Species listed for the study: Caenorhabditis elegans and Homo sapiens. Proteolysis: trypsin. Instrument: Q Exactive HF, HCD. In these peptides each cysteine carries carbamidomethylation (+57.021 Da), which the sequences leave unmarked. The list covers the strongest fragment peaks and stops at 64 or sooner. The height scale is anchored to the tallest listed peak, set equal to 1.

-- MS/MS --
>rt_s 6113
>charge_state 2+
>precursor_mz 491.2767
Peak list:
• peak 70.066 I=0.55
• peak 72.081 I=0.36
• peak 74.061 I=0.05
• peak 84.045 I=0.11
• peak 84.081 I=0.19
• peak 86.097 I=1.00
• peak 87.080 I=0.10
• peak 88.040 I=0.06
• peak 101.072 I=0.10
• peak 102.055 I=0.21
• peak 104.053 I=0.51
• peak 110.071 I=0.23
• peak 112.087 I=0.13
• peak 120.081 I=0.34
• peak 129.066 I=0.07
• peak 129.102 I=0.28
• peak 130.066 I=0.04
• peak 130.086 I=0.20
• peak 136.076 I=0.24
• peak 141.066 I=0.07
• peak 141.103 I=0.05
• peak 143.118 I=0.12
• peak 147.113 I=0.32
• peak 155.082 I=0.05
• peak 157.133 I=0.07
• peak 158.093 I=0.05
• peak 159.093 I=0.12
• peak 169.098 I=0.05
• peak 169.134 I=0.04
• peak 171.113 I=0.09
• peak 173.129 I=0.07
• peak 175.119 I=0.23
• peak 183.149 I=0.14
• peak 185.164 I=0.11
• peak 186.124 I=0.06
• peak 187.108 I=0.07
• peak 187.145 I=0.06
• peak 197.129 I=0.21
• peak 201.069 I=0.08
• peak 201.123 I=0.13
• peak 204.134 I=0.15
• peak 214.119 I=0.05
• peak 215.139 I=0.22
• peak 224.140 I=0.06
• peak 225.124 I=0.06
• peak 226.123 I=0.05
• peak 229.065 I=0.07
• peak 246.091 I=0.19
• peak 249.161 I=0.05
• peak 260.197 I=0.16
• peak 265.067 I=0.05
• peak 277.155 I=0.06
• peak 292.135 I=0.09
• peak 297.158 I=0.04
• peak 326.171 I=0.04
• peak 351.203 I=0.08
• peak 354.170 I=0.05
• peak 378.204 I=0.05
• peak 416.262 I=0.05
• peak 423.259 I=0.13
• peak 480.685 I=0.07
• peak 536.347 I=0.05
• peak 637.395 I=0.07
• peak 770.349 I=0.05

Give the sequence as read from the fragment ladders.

Charge 2+ and m/z 491.2767 put the neutral mass of the precursor at 980.539 Da.

y ladder as read from the C-terminus, with water plus a proton (19.018) as the base:
y1 147.113: +128.095 = K
y2 260.197: +113.084 = L/I
y3 423.259: +163.062 = Y
y4 536.347: +113.088 = L/I
y5 637.395: +101.048 = T
Last y ion to MH+: 344.15 = an open gap

So far the sequence reads [344.15 Da]TLYLK, with masses in place of the unread parts. L = Leu or Ile.

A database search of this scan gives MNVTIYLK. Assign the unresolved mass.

Gap 344.15 -> MNV (344.152)
Its calculated mass is 980.536 Da, and the precursor gives 980.539.

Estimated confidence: almost certain
Peak labels: imm V 72.081, imm T 74.061, imm K-NH3 84.081, imm L/I 86.097, imm M 104.053, y1-H2O 129.102, y1-NH3 130.086, imm Y 136.076, y1 147.113, b2-NH3 229.065, b2 246.091, y2 260.197, internal TIY 378.204, y3 423.259, y4 536.347, y5 637.395